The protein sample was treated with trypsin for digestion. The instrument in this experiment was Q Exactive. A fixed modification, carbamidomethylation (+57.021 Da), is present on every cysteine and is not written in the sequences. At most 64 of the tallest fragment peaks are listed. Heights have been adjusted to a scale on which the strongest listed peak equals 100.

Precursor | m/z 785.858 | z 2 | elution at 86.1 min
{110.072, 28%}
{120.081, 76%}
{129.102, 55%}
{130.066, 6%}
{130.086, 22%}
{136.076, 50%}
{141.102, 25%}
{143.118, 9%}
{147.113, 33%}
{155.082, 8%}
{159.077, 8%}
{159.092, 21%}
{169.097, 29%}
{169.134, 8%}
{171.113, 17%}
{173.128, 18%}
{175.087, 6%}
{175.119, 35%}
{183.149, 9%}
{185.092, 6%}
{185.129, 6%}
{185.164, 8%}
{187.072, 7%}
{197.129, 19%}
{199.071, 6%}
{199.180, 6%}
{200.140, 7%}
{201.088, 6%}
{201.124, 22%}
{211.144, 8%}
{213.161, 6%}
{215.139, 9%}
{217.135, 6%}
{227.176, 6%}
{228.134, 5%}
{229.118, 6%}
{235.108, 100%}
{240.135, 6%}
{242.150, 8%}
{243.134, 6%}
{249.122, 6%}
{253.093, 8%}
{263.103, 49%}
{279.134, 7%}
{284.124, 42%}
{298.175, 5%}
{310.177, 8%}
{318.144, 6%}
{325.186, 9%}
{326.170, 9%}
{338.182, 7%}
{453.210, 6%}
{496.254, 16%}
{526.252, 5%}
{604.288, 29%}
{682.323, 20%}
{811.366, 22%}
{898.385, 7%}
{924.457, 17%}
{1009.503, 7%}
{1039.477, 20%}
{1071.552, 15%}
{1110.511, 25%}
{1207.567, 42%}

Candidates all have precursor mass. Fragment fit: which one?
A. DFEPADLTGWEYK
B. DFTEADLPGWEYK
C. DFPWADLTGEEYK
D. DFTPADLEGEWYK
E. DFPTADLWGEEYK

DFTPADLEGEWYK, labeled D. b and y ions with a match: 4 for A, 6 for B, 3 for C, 11 for D and 7 for E.

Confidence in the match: high
Assignments: 120.081 (imm. F); 129.102 (y1-H2O); 130.086 (y1-NH3); 136.076 (imm. Y); 141.102 (int. PA-CO); 147.113 (y1); 159.077 (int. AD-CO); 159.092 (imm. W); 169.097 (int. PA); 187.072 (int. AD); 201.124 (int. DL-CO); 215.139 (int. LE-CO); 229.118 (int. DL); 235.108 (a2); 243.134 (int. LE); 249.122 (int. FT); 263.103 (b2); 284.124 (int. PAD); 310.177 (y2); 496.254 (y3); 526.252 (int. PADLE); 604.288 (y10^2); 682.323 (y5); 811.366 (y6); 924.457 (y7); 1039.477 (y8); 1110.511 (y9); 1207.567 (y10)